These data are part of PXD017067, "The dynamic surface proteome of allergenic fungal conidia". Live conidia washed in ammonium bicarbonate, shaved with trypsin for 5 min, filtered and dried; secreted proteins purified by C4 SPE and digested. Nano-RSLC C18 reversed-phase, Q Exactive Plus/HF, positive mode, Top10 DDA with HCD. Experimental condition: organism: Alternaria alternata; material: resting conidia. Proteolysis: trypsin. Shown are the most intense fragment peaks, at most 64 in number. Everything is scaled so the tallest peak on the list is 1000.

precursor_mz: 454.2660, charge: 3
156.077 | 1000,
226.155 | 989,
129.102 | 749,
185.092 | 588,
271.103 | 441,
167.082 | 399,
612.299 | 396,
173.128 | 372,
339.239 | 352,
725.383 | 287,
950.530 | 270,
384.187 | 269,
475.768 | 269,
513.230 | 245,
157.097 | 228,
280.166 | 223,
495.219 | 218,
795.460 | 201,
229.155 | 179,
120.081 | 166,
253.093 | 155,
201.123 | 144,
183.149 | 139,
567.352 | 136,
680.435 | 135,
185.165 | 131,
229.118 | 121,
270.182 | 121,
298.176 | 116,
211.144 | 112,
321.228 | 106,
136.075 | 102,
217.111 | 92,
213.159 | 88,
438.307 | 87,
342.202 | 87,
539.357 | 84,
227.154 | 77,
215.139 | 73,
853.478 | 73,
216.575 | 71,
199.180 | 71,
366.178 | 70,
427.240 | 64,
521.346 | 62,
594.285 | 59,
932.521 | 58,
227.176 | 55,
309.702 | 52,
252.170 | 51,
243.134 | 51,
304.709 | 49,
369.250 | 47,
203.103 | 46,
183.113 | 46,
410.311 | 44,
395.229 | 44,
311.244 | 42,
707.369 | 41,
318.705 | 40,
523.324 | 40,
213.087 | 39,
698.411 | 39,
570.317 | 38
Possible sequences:
1) IPSIPKIVELDH	confident, 99%
Modified residues: none | Molecular formula: C63H105N15O18 | Share of listed intensity explained: 79% | Bonds covered: 10 of 11 | Protein match: UTP--glucose-1-phosphate uridylyltransferase (AA0117_g7352, A0A177DF97) | Protein positions: 460-471 | Observed mass: 1359.776 Da | Specificity: one end was not made by the enzyme
Identified fragments:
mz,ion
156.077,y1
271.103,y2
384.187,y3
513.230,y4
612.299,y5
725.383,y6
853.478,y7
427.240,y7²⁺
950.530,y8
475.768,y8²⁺
211.144,b2
298.176,b3
318.705,b6²⁺
253.093,y2-H2O
366.178,y3-H2O
495.219,y4-H2O
594.285,y5-H2O
707.369,y6-H2O
932.521,y8-H2O
280.166,b3-H2O
309.702,b6-H2O²⁺
183.149,a2
270.182,a3
157.097,PS-CO internal
167.082,PS-H2O internal
173.128,SI-CO internal
183.113,SI-H2O internal
185.092,PS internal
185.165,IV-CO internal
201.123,SI internal
213.159,IV internal
215.139,EL-CO internal
226.155,PK internal
229.118,VE internal
243.134,EL internal
339.239,IPK internal
342.202,IVE internal
395.229,PSIP internal
438.307,PKIV internal
523.324,PSIPK internal
567.352,PKIVE internal
680.435,PKIVEL internal